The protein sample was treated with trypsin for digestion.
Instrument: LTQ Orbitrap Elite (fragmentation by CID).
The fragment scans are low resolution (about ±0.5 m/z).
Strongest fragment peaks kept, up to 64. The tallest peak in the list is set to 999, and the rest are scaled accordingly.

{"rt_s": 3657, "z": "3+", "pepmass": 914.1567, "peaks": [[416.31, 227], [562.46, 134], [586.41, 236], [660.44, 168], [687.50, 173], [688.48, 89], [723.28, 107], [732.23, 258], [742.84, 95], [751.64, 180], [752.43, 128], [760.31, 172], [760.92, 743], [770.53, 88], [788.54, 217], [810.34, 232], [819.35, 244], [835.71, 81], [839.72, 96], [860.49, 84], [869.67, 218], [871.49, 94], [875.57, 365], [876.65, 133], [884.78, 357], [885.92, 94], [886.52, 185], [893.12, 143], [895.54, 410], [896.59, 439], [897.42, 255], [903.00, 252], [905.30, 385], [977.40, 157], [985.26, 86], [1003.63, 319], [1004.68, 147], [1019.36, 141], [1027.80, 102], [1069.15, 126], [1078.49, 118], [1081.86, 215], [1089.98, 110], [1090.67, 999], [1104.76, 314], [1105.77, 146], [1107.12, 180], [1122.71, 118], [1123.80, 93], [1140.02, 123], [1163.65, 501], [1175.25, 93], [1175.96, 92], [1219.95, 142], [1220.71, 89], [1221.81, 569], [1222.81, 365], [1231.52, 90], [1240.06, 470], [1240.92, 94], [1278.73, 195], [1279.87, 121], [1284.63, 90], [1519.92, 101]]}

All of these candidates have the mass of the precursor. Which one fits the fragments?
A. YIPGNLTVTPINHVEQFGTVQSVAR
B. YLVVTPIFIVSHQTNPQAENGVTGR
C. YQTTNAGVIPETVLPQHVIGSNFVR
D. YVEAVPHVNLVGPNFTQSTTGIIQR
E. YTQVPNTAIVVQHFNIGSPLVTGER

D, that is, YVEAVPHVNLVGPNFTQSTTGIIQR.

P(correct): 0.99
Interpreted peaks: y3 (416.31), y5 (586.41), y6 (687.50), y13^2 (732.23), y14-18^2 (751.64), y21^3 or y14^2 (760.31), y7-18 (770.53), y7 (788.54), b16^2 (869.67), y8 (875.57), y8 M+1 (876.65), b8 (895.54), b18^2 (977.40), y9 (1003.63), y9 M+1 (1004.68), b19^2 (1027.80), b20-18^2 (1069.15), y10 (1104.76), y10 M+1 (1105.77), b10 (1122.71), b10 M+1 (1123.80), y21^2 (1140.02), y22^2 (1175.25), b23^2 (1219.95), b11 (1221.81), b11 M+1 (1222.81), y23^2 (1240.06), b12 (1278.73), b12 M+1 (1279.87), y14 (1519.92)